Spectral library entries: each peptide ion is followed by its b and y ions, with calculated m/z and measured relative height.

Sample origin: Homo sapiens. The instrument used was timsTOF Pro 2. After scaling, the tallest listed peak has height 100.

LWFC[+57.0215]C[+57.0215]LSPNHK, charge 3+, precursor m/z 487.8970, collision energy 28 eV
mz=495.267 int=53 y4
mz=508.226 int=88 y8^2
mz=581.760 int=100 y9^2
mz=582.299 int=76 y5
mz=607.270 int=61 b4
mz=695.383 int=31 y6
mz=855.414 int=50 y7
mz=1162.513 int=41 y9

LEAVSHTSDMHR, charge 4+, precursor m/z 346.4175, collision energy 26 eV
mz=243.134 int=84 b2
mz=312.178 int=47 y2
mz=373.666 int=71 y6^2
mz=442.196 int=78 y7^2
mz=443.218 int=69 y3
mz=485.712 int=66 y8^2
mz=558.245 int=47 y4
mz=645.277 int=66 y5
mz=746.325 int=100 y6
mz=825.410 int=24 b8
mz=883.384 int=41 y7
mz=970.416 int=57 y8

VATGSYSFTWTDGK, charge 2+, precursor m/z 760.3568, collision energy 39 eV
mz=319.161 int=100 y3
mz=416.214 int=96 b5
mz=420.209 int=83 y4
mz=579.277 int=38 b6
mz=606.288 int=53 y5
mz=666.309 int=32 b7
mz=707.336 int=74 y6
mz=854.404 int=88 y7
mz=914.425 int=28 b9
mz=941.436 int=97 y8
mz=1104.500 int=67 y9
mz=1191.532 int=29 y10
mz=1248.553 int=19 y11
mz=1349.601 int=33 y12
mz=1420.638 int=52 y13

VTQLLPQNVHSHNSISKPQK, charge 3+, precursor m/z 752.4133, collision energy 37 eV
mz=329.182 int=36 b3
mz=372.224 int=33 y3
mz=442.266 int=28 b4
mz=555.350 int=46 b5
mz=587.351 int=41 y5
mz=681.368 int=50 y12^2
mz=700.435 int=19 y6
mz=738.389 int=30 y13^2
mz=778.402 int=42 b14^2
mz=787.467 int=4 y7
mz=850.945 int=100 y15^2
mz=907.487 int=37 y16^2
mz=964.029 int=35 y17^2
mz=1028.058 int=32 y18^2
mz=1262.660 int=32 y11

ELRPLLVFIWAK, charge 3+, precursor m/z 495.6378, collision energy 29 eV
mz=517.313 int=39 y4
mz=609.372 int=48 b5
mz=664.382 int=84 y5
mz=722.456 int=100 b6
mz=763.450 int=89 y6
mz=821.524 int=85 b7
mz=989.618 int=95 y8

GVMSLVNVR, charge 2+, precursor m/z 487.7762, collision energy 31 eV
mz=375.170 int=25 b4
mz=388.230 int=30 y3
mz=487.299 int=36 y4
mz=587.322 int=19 b6
mz=600.383 int=25 y5
mz=687.415 int=67 y6
mz=800.433 int=11 b8
mz=818.455 int=100 y7

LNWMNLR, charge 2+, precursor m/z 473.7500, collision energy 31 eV
mz=288.203 int=30 y2
mz=402.246 int=45 y3
mz=533.286 int=45 y4
mz=719.366 int=92 y5
mz=772.381 int=22 b6
mz=833.409 int=100 y6

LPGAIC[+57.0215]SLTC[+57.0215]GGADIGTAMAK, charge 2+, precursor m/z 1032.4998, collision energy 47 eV
mz=211.144 int=83 b2
mz=420.228 int=60 y4
mz=452.287 int=57 b5
mz=521.275 int=83 y5
mz=578.297 int=72 y6
mz=612.317 int=40 b6
mz=691.381 int=55 y7
mz=699.349 int=36 b7
mz=806.408 int=10 y8
mz=812.433 int=52 b8
mz=913.481 int=39 b9
mz=934.466 int=51 y10
mz=991.488 int=53 y11
mz=1151.518 int=100 y12
mz=1252.566 int=19 y13
mz=1452.682 int=45 y15

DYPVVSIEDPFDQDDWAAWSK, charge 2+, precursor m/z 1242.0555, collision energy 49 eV
mz=234.145 int=77 y2
mz=279.098 int=55 b2
mz=420.224 int=100 y3
mz=475.219 int=77 b4
mz=491.261 int=53 y4
mz=574.287 int=61 b5
mz=661.319 int=79 b6
mz=748.378 int=55 y6
mz=774.403 int=9 b7
mz=863.405 int=45 y7
mz=903.446 int=52 b8
mz=1018.473 int=8 b9
mz=1262.594 int=48 b11
mz=1465.638 int=46 y12
mz=1580.665 int=37 y13

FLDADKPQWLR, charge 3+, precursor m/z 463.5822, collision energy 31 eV
mz=261.160 int=5 b2
mz=288.203 int=13 y2
mz=414.248 int=13 y6^2
mz=471.761 int=11 y7^2
mz=474.282 int=20 y3
mz=564.793 int=16 y9^2
mz=602.341 int=13 y4
mz=621.336 int=14 y10^2
mz=690.346 int=1 b6
mz=699.394 int=100 y5
mz=827.489 int=10 y6
mz=942.516 int=21 y7
mz=1013.553 int=8 y8
mz=1128.580 int=5 y9

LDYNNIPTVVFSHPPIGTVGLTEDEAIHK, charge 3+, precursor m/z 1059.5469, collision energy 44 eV
mz=506.225 int=59 b4
mz=556.783 int=75 y10^2
mz=597.336 int=33 y5
mz=620.267 int=60 b5
mz=733.352 int=63 b6
mz=838.946 int=45 y16^2
mz=942.453 int=53 y8
mz=983.507 int=69 b18^2
mz=1024.526 int=86 y19^2
mz=1030.520 int=18 b9
mz=1061.552 int=80 b20^2
mz=1074.060 int=85 y20^2
mz=1211.627 int=33 y11
mz=1222.645 int=63 y23^2
mz=1279.187 int=100 y24^2
mz=1290.653 int=40 b24^2
mz=1447.234 int=33 b27^2
mz=1474.761 int=78 y27^2

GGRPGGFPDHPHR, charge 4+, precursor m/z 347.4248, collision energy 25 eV
mz=136.079 int=7 b3^2
mz=379.688 int=96 y6^2
mz=425.226 int=100 b5
mz=482.247 int=56 b6
mz=546.290 int=31 y4
mz=661.316 int=65 y5
mz=758.369 int=66 y6

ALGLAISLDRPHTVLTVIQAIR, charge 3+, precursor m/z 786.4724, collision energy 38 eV
mz=242.150 int=25 b3
mz=244.153 int=22 y4^2
mz=355.234 int=56 b4
mz=359.240 int=16 y3
mz=426.271 int=57 b5
mz=457.295 int=22 y8^2
mz=487.299 int=17 y4
mz=539.355 int=13 b6
mz=554.330 int=24 b11^2
mz=600.383 int=31 y5
mz=622.859 int=24 b12^2
mz=626.387 int=8 b7
mz=673.383 int=21 b13^2
mz=674.409 int=10 y12^2
mz=699.451 int=16 y6
mz=722.917 int=21 b14^2
mz=739.471 int=8 b8
mz=752.460 int=23 y13^2
mz=779.459 int=21 b15^2
mz=800.499 int=18 y7
mz=809.973 int=25 y14^2
mz=829.983 int=24 b16^2
mz=854.498 int=16 b9
mz=866.515 int=34 y15^2
mz=879.517 int=21 b17^2
mz=910.031 int=100 y16^2
mz=913.583 int=38 y8
mz=936.059 int=14 b18^2
mz=966.573 int=51 y17^2
mz=1002.092 int=96 y18^2
mz=1010.599 int=9 b10
mz=1012.651 int=9 y9
mz=1035.607 int=27 b20^2
mz=1058.634 int=20 y19^2
mz=1087.144 int=53 y20^2
mz=1113.699 int=15 y10
mz=1347.811 int=12 y12

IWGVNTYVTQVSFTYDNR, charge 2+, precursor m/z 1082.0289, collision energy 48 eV
mz=289.162 int=41 y2
mz=300.171 int=45 b2
mz=404.189 int=17 y3
mz=567.252 int=50 y4
mz=671.351 int=51 b6
mz=834.414 int=16 b7
mz=902.400 int=100 y7
mz=933.483 int=17 b8
mz=1129.527 int=51 y9
mz=1162.589 int=27 b10
mz=1230.575 int=60 y10
mz=1329.643 int=18 y11